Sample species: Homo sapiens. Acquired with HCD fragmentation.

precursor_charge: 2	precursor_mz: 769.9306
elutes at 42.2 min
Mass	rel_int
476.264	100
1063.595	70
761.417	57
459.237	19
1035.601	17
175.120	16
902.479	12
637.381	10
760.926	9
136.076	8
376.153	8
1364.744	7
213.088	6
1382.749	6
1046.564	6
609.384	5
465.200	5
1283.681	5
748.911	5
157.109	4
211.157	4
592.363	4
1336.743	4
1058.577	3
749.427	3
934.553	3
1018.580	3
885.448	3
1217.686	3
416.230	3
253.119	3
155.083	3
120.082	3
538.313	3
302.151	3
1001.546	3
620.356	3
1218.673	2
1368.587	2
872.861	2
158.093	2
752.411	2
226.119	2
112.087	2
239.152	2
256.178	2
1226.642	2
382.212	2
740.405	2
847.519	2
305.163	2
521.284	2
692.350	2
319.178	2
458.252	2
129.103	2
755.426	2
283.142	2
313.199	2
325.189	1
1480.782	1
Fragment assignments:
- 112.087: immonium R-17
- 120.082: immonium F
- 155.083: int. GP
- 157.109: y1-18
- 158.093: y1-17
- 175.120: y1
- 226.119: int. PQ
- 239.152: b2-17
- 256.178: b2
- 283.142: int. GPQ
- 302.151: int. PGF
- 305.163: y2-17
- 313.199: b3
- 325.189: int. PQV
- 382.212: int. VGPQ
- 458.252: y4-18
- 459.237: y4-17
- 476.264: y4
- 521.284: b5-17
- 538.313: b5
- 609.384: a6
- 620.356: b6-17
- 637.381: b6
- 760.926: p-18^2+
- 761.417: p-17^2+
- 847.519: b8
- 885.448: y8-17
- 902.479: y8
- 934.553: b9
- 1001.546: y9
- 1035.601: a10
- 1046.564: b10-17
- 1063.595: b10
- 1283.681: y12
- 1336.743: a13
- 1364.744: b13
- 1382.749: y13
Suggested sequence: RVGPQVPLSEPGFR
Chance of being right: 99%
Mods: none; Molecular formula: C69H111N21O19; Calculated monoisotopic mass: 1537.8365 Da; Precursor mass error: +6.6 ppm; Share of listed intensity explained: 83%; Backbone bonds with an ion: 9 of 13; Protein match: Epidermal growth factor receptor kinase substrate 8-like protein 2 (EPS8L2, Q9H6S3); Location: 223-236